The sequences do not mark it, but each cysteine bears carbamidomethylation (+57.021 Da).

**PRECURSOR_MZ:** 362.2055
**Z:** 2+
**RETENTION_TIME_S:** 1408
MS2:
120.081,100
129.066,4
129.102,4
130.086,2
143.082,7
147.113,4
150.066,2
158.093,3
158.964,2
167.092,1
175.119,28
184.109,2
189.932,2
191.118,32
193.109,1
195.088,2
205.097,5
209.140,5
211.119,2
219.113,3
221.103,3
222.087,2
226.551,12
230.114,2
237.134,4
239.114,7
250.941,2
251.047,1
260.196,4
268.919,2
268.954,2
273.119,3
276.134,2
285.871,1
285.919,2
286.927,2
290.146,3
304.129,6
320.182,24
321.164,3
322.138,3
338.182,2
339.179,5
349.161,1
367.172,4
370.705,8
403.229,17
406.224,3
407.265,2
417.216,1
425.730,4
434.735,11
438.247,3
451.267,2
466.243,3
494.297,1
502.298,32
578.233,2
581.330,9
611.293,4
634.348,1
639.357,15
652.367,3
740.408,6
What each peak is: y1 +K = 147.113 | y2 +L = 260.196 | y3 +F = 407.265 | y4 +S = 494.297 | y5 +S = 581.330 | y6 +A = 652.367 | b2 +AA = 143.082 | b3 +S = 230.114 | y1-H2O = 129.102 | y1-NH3 = 130.086 | internal SSF-H2O = 304.129 | internal SSF = 322.138 | immonium F = 120.081
Possible peptides:
1. AASSFLK, probability 0.99
PTMs: none
Formula: C33H54N8O10
Calculated mass: 722.3963 Da
Intensity explained: 33%
Bonds covered: 6 of 6
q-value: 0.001
Protein: Cytochrome b-c1 complex subunit 2, mitochondrial (FOMPIDRAFT_1023992, S8E5T2)
Measured neutral mass: 722.396 Da
Order not shown by the fragments: none

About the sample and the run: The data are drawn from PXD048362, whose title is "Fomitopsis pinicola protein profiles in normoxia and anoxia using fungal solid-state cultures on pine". The analysed material came from Fomitopsis pinicola. For digestion, trypsin was used. Measured on Orbitrap Exploris 480.